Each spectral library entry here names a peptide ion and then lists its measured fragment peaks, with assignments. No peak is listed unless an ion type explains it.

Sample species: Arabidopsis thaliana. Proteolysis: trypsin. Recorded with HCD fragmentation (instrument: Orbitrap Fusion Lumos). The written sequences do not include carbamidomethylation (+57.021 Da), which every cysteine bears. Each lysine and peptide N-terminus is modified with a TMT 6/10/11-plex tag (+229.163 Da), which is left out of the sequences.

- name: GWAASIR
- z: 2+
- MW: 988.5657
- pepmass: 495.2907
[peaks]
158.093 21 "y1-NH3"
175.119 95 "y1"
230.170 55 "tag ion"
259.198 5 "a1"
271.177 16 "y2-NH3"
287.192 12 "b1"
445.277 8 "a2"
446.273 7 "y4"
473.271 15 "b2"
486.287 14 "precursor-H2O 2+"
516.313 9 "a3"
517.309 10 "y5"
544.309 44 "b3"
615.346 61 "b4"
674.383 7 "a5"
684.368 34 "b5-H2O"
702.378 100 "b5"
787.467 7 "a6"
815.467 8 "b6"
Estimated confidence: 98%

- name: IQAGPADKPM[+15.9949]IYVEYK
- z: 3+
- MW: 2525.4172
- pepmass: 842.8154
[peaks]
230.170 47 "tag ion"
315.260 12 "a1"
343.255 20 "b1"
376.276 12 "y1"
443.319 2 "a2"
471.314 19 "b2"
514.355 3 "a3"
539.340 17 "y2"
542.351 12 "b3"
599.372 10 "b4"
620.378 19 "b8 2+"
668.382 15 "y3"
742.422 3 "b10 2+"
767.456 18 "b6"
798.964 2 "b11 2+"
821.482 100 "precursor-CH4SO 3+"
880.488 3 "b12 2+"
880.997 5 "b12 2+ isotope"
882.489 35 "b7"
930.515 15 "y5"
994.554 3 "b14 2+"
996.565 7 "y14-CH4SO 2+"
1028.566 3 "y14 2+"
1043.599 6 "y6"
1060.594 6 "y15-CH4SO 2+"
1092.593 3 "y15 2+"
1126.632 4 "y7-CH4SO"
1223.687 16 "y8-CH4SO"
1239.745 3 "b8"
1287.687 4 "y8"
Estimated confidence: 99%

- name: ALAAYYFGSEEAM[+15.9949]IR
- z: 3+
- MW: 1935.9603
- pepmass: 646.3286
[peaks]
120.081 72 "Imm-F"
136.076 100 "Imm-Y"
175.119 9 "y1"
230.171 24 "tag ion"
301.208 9 "b1"
414.292 7 "b2"
442.278 7 "y4-CH4SO"
485.330 20 "b3"
506.277 8 "y4"
556.367 69 "b4"
571.321 9 "y5-CH4SO"
635.321 11 "y5"
691.435 11 "a5"
719.431 88 "b5"
764.363 8 "y6"
787.397 11 "y7-CH4SO"
844.418 44 "y8-CH4SO"
851.395 10 "y7"
854.501 7 "a6"
882.494 36 "b6"
908.417 22 "y8"
991.493 16 "y9-CH4SO"
1055.484 9 "y9"
Estimated confidence: 99%

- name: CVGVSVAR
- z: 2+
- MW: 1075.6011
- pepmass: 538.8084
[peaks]
158.092 18 "y1-NH3"
175.119 98 "y1"
229.129 21 "y2-NH3"
230.170 100 "tag ion"
362.206 16 "a1"
390.201 38 "b1"
461.276 8 "a2"
489.271 16 "b2"
529.803 12 "precursor-H2O 2+"
546.292 36 "b3"
588.346 30 "y6"
617.366 17 "a4"
645.360 39 "b4"
687.416 37 "y7"
714.381 34 "b5-H2O"
732.393 78 "b5"
803.467 8 "a6"
813.451 15 "b6-H2O"
831.461 39 "b6"
902.492 23 "b7"
Estimated confidence: 99%

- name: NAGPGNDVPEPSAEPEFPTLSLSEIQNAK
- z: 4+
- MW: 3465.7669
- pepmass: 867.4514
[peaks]
167.082 3 "internal-PS-H2O"
185.092 4 "internal-PS"
199.108 11 "internal-PT"
227.103 26 "internal-PE"
230.171 20 "tag ion"
238.119 6 "internal-PSA-H2O"
256.130 8 "internal-PSA"
344.215 8 "b1"
374.173 10 "internal-PEF"
376.277 27 "y1"
384.153 6 "internal-PGND"
385.174 16 "internal-EPSA"
399.225 5 "internal-PTLS"
415.253 14 "b2"
447.315 22 "y2"
472.275 26 "b3"
482.228 7 "internal-PEPSA"
561.359 27 "y3"
611.272 16 "internal-PEPSAE"
626.351 7 "b5"
672.392 7 "y4-NH3"
689.419 28 "y4"
740.396 8 "b6"
802.505 11 "y5"
838.392 6 "b7-NH3"
855.422 100 "b7"
926.495 6 "a8"
931.550 7 "y6"
954.492 48 "b8"
1018.581 16 "y7"
1131.671 7 "y8"
1152.596 5 "a10"
1180.590 13 "b10"
1218.697 10 "y9"
1512.867 4 "y12-NH3"
1529.890 13 "y12"
1564.751 4 "b14"
Estimated confidence: 99%

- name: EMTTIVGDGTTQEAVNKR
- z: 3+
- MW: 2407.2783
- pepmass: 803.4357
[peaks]
175.119 15 "y1"
230.170 76 "tag ion"
331.218 22 "a1"
359.213 30 "b1"
408.767 9 "y5 2+"
490.254 13 "b2"
563.305 14 "a3"
591.304 11 "b3"
629.393 9 "y3-NH3"
666.876 100 "y10 2+"
674.341 9 "b4-H2O"
692.350 33 "b4"
724.390 19 "y11 2+"
752.897 18 "y12 2+"
787.423 9 "b5-H2O"
797.430 21 "precursor-H2O 3+"
805.433 46 "b5"
904.501 42 "b6"
1076.552 29 "b8"
1332.741 17 "y10"
1504.793 16 "y12"
Estimated confidence: 99%